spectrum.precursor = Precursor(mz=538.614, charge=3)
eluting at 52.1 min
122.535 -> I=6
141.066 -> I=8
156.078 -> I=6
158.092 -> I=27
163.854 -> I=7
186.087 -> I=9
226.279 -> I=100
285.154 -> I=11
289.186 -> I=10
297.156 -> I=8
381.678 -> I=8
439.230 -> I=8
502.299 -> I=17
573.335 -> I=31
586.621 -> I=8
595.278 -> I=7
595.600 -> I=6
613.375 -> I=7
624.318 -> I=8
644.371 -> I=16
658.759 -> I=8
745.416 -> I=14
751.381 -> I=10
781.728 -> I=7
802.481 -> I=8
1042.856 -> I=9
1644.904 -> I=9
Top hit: NAPAGAAASSATAAAAAAAK
Confidence: high, 90%
Modified residues: none
Elemental formula: C66H112N22O25
Backbone bonds with an ion: 7 of 19
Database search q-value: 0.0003
Protein: Uncharacterized protein (CHLRE_03g184050v5, A0A2K3DXZ3)
Protein's organism: Chlamydomonas reinhardtii
Measured neutral mass: 1612.820 Da
Order taken from the database: N1-A2, P3-A8, S9-A11, A18-K20
Ion assignments: 158.092 a2, 186.087 b2, 285.154 int AAAA, 289.186 y3, 297.156 int APAG, 439.230 int PAGAAA, 502.299 y6, 573.335 y7, 624.318 b8, 644.371 y8, 745.416 y9

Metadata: Species in the dataset: Synechocystis sp. PCC 6803 and Chlamydomonas reinhardtii. Experimental condition: extract: co-immunoprecipitation eluate, in-gel trypsin digest. Protease: trypsin. Method used for fragmentation: HCD.